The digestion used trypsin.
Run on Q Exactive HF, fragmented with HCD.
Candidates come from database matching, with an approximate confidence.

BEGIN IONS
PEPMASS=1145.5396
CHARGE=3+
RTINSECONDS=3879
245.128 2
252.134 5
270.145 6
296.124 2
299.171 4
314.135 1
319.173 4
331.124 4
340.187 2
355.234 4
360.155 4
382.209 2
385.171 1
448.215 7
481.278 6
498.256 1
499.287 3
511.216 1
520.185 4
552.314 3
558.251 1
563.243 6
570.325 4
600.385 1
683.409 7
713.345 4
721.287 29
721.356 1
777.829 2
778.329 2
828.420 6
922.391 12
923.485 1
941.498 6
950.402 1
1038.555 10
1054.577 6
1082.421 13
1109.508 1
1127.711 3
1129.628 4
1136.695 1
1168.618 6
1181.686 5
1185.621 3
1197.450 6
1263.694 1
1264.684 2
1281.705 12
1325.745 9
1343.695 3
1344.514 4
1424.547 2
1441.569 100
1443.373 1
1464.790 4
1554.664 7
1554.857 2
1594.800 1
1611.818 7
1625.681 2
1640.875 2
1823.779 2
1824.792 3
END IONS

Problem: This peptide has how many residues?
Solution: It contains 31 residues.

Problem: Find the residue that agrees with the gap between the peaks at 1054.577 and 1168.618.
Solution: That is a gap of 114.041, so it matches asparagine (N) (residue mass 114.043).

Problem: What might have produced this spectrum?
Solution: LGQTVAIEELNISQDPTAIPFDC[Carbamidomethyl]PFDDEGSR
Confidence: high
Next best: none in contention

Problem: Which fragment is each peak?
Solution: 245.128: internal PF, 252.134: internal PTA-H2O, 270.145: internal PTA, 296.124: internal DPT-H2O, 299.171: b3+, 314.135: internal DPT, 319.173: y3+, 331.124: y6-NH3++, 360.155: internal PFD, 382.209: b4-H2O+, 385.171: internal DPTA, 448.215: y4+, 481.278: b5-H2O+, 499.287: b5+, 520.185: internal PFDC[Carbamidomethyl], 552.314: b6-H2O+, 563.243: y5+, 570.325: b6+, 683.409: b7+, 721.287: y12++, 777.829: y13++, 778.329: y13++ isotope, 922.391: y8+, 923.485: b9-H2O+, 941.498: b9+, 1054.577: b10+, 1082.421: y9+, 1168.618: b11+, 1197.450: y10+, 1263.694: b12-H2O+, 1264.684: b12-NH3+, 1281.705: b12+, 1344.514: y11+, 1424.547: y12-NH3+, 1441.569: y12+, 1554.664: y13+, 1594.800: b15-NH3+, 1611.818: b15+, 1625.681: y14+, 1823.779: y16+, 1824.792: y16+ isotope

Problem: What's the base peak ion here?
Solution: The ion y12+ gives the peak at m/z 1441.569; it corresponds to the last 12 residues (PFDCPFDDEGSR), charge 1+.